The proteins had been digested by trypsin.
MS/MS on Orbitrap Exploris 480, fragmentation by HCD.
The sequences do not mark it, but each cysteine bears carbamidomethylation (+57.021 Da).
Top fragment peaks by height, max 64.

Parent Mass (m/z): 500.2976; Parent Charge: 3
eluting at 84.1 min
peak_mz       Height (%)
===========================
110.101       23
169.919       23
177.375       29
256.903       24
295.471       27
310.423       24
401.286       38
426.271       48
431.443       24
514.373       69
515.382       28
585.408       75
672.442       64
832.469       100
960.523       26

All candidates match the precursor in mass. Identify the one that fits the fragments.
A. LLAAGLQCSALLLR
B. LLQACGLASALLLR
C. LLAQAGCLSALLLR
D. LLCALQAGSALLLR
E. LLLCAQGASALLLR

(A)
Matches (b and y ions) = 7 for A, 5 for B, 5 for C, 4 for D and 4 for E.

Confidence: 99%
Identified fragments: {"401.286": "y3", "426.271": "b5", "514.373": "y4", "585.408": "y5", "672.442": "y6", "832.469": "y7", "960.523": "y8"}